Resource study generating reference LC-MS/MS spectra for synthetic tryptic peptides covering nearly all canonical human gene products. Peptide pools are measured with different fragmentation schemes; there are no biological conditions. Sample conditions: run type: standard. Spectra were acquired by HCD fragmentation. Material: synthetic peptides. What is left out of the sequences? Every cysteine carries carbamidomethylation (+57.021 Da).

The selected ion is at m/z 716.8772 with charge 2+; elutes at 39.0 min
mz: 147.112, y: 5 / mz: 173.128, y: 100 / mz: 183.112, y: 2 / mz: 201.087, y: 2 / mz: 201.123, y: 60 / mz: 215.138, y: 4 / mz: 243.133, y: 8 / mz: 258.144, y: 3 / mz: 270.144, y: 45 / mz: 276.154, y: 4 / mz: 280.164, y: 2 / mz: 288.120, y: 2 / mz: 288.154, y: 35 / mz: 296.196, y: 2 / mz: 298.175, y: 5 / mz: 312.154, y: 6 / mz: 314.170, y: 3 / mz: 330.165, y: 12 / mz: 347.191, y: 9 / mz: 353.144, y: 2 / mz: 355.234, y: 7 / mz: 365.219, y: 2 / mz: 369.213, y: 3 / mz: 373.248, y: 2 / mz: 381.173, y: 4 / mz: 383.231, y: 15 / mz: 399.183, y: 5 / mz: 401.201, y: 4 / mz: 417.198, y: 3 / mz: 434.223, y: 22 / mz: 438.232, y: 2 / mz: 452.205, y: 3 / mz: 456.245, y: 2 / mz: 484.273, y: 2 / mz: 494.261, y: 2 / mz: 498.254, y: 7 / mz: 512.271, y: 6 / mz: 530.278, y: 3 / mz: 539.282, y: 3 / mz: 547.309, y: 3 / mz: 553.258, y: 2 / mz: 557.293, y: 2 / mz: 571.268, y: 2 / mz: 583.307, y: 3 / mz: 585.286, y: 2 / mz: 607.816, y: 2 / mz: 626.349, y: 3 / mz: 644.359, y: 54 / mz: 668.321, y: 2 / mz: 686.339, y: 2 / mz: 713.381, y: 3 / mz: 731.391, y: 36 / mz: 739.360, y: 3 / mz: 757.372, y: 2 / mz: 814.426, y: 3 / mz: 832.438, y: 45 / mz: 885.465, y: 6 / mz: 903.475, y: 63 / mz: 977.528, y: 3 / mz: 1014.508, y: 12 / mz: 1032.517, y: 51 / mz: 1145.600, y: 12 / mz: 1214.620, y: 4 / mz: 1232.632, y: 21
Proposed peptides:
#1 SLSLEATSPLSAEK [99%]
Mods: none | Formula: C61H105N15O24 | Error: -4.1 ppm | Intensity explained: 91% | Order taken from the database: S1-L2
Assignments: y1+ (147.112), a2+ (173.128), b2-H2O+ (183.112), int EA (201.087), b2+ (201.123), int LE-CO (215.138), int LE (243.133), y2-H2O+ (258.144), b3-H2O+ (270.144), y2+ (276.154), int SPL-H2O (280.164), int SAE (288.120), b3+ (288.154), int SPL (298.175), int LEA (314.170), y3-NH3+ (330.165), y3+ (347.191), int PLSA (369.213), b4-H2O+ (383.231), int SLEA (401.201), y4-NH3+ (417.198), y4+ (434.223), int PLSAE (498.254), b5-H2O+ (512.271), b5+ (530.278), y5+ (547.309), b6-H2O+ (583.307), y12-H2O++ (607.816), y6-H2O+ (626.349), y6+ (644.359), y7-H2O+ (713.381), y7+ (731.391), y8-H2O+ (814.426), y8+ (832.438), y9-H2O+ (885.465), y9+ (903.475), y10-H2O+ (1014.508), y10+ (1032.517), y11+ (1145.600), y12-H2O+ (1214.620), y12+ (1232.632)